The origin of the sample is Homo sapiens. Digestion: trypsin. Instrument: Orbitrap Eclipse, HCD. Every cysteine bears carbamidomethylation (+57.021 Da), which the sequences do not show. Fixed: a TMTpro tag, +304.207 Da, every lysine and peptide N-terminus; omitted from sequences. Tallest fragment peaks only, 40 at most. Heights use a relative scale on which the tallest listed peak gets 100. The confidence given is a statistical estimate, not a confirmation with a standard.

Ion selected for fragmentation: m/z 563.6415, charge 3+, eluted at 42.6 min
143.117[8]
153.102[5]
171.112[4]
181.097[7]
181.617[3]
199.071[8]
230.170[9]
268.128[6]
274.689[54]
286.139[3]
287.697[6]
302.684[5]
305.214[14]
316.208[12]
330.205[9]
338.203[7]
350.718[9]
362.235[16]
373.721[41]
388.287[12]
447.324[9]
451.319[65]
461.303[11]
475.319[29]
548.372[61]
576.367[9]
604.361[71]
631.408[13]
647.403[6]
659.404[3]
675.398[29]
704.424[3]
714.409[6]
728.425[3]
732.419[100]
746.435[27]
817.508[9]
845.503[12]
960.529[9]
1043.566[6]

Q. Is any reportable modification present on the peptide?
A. Yes. The peptide carries the following: phosphorylation on T8.

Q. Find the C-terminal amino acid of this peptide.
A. K (lysine).

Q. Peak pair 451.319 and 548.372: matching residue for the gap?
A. The gap amounts to 97.053; the matching residue is proline (P) at residue mass 97.053.

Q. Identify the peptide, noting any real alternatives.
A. GLEAGLDT(ph)PK
Reliability: firm, 99%

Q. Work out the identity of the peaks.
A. b5 = 732.419, b3 = 604.361, y1 = 451.319, y2 = 548.372, y2^2+ = 274.689, y4-H3PO4^2+ = 373.721, b2 = 475.319, b4 = 675.398, y4-H3PO4 = 746.435, b1 = 362.235, tag ion = 305.214, y3-H3PO4 = 631.408, y3-H3PO4^2+ = 316.208, b6 = 845.503, a3 = 576.367, a6 = 817.508, b7 = 960.529, a2 = 447.324, GL-CO internal = 143.117, b5-H2O = 714.409, b8-H3PO4 = 1043.566, a4 = 647.403, GL internal = 171.112, GLD internal = 286.139, a5 = 704.424

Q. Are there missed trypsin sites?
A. No site was missed.

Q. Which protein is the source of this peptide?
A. Protein phosphatase 1 regulatory subunit 29 (ELFN2, Q5R3F8), residues 486 to 495.

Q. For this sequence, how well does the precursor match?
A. Theoretical m/z = 563.6420, thus error = -1.0 ppm.

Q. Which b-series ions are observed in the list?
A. b1, b2, b3, b4, b5, b6 and b7.